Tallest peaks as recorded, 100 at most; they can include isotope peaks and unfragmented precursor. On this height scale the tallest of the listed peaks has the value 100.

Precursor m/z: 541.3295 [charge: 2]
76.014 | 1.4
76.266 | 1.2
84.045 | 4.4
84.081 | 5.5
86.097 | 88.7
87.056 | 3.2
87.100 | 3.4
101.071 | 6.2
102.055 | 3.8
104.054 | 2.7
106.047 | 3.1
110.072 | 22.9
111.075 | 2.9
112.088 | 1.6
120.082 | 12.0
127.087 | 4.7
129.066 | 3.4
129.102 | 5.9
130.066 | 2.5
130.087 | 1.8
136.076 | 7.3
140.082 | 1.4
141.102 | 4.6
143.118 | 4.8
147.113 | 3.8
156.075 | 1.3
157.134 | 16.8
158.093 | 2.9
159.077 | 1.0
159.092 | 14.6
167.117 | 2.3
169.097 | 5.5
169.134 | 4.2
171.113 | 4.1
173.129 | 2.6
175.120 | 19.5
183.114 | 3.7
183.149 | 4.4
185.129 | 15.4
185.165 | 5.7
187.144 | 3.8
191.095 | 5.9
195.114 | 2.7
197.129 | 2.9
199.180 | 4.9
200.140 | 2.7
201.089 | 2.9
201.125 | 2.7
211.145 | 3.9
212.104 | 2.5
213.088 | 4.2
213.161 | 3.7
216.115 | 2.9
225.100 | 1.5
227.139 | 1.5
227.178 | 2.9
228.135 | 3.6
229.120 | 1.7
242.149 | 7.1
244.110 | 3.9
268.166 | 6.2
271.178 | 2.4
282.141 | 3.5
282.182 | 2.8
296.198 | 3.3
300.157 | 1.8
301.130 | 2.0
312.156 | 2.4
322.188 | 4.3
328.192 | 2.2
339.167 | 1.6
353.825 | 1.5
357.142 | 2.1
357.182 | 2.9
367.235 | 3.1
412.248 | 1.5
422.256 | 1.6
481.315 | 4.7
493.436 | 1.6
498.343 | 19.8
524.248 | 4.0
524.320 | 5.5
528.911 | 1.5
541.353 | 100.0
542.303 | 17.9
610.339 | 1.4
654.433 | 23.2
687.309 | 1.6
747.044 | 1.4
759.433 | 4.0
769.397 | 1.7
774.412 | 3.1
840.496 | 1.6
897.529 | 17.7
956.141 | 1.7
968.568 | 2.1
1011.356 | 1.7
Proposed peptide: LAGWGVPLLR
Certainty: 99%
Other possibilities: n/a
Molecular formula: C52H84N14O11; Monoisotopic mass: 1080.6444 Da; Mass error: +0.0 ppm; Explained intensity: 46%; Bond coverage: 6 of 9; Precursor neutral mass: 1080.644 Da; Order taken from the database: G5-V6, P7-L9
Peaks accounted for:
- y_1, 175.120
- y_4, 498.343
- y_6, 654.433
- y_7, 840.496
- y_8, 897.529
- y_9, 968.568
- b_2, 185.129
- b_3, 242.149
- y_1-NH3, 158.093
- y_2-NH3, 271.178
- y_4-NH3, 481.315
- y_7-NH3++, 412.248
- b_2-H2O, 167.117
- a_2, 157.134
- internal AG-CO, 101.071
- internal AG, 129.066
- internal VP-CO, 169.134
- internal PL-CO, 183.149
- internal VP, 197.129
- internal LL-CO, 199.180
- internal PL, 211.145
- internal GW-CO, 216.115
- internal LL, 227.178
- internal GW, 244.110
- internal GWG, 301.130
- internal GVPL, 367.235
- immonium L/I, 86.097
- immonium R-NH3, 112.088
- immonium W, 159.092
- immonium L/I 13C, 87.100

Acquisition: Taxonomy: Streptomyces rimosus subsp. rimosus. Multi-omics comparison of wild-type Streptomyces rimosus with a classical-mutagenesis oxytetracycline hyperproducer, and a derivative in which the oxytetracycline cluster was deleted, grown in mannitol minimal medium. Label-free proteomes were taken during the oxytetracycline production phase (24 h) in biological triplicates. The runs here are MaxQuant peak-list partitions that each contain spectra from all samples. Conditions of this sample: material: cells. For digestion, trypsin was used. The peptides were measured on Q Exactive HF. Fragments with a clear isotope pattern were recalculated as singly charged ions.